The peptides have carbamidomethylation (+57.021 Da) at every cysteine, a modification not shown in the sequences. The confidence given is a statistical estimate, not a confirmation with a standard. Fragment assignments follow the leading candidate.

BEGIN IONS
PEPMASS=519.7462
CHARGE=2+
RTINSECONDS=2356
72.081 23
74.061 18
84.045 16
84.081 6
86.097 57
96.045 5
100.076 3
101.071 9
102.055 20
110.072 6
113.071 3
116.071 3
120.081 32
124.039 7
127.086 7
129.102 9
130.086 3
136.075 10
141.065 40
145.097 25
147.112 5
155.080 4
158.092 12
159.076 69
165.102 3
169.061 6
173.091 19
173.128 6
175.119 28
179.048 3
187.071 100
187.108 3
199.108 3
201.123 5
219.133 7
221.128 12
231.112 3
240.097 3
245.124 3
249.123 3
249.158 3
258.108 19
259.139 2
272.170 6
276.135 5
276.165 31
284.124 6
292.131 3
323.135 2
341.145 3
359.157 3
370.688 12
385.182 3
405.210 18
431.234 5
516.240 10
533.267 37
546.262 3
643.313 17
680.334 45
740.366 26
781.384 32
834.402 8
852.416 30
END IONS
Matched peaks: y1 +R 175.119; y2 +T 276.165; y3 +E 405.210; y4 +Q 533.267; y5 +F 680.334; y6 +T 781.384; y7 +A 852.416; b2 +GE 187.071; b3 +A 258.108; b4 +T 359.157; y1-NH3 158.092; y2-NH3 259.139; y4-NH3 516.240; y7-H2O 834.402; b2-H2O 169.061; b3-H2O 240.097; b4-H2O 341.145; a2 159.076; int(AT-CO) 145.097; int(AT-H2O) 155.080; int(AT) 173.091; int(TF-CO) 221.128; int(TF-H2O) 231.112; int(TF) 249.123; int(FQ) 276.135; immonium T 74.061; immonium E-H2O 84.045; immonium Q 101.071; immonium E 102.055; immonium F 120.081
Suggested sequence: GEATFQETR 99%
Cleavages seen: 7 of 8
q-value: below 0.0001
Protein: Nectin 1b (nectin1b, B0JYH6)
Taxon: Danio rerio
Measured neutral mass: 1037.478 Da
Stretches of unproven order: G1-E2

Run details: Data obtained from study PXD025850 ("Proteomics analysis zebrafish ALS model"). The material is from Danio rerio. Larvae lysed, TCA/acetone precipitation, urea, DTT reduction, iodoacetamide alkylation, trypsin digestion, C18 ZipTip cleanup; Easy-nLC II nanoLC on C18 column coupled to Q Exactive, data-dependent top17, 140 min gradient. Sample conditions: material: whole larvae; time: 6 days post fertilization. The digesting enzyme was trypsin. Which instrument? Q Exactive.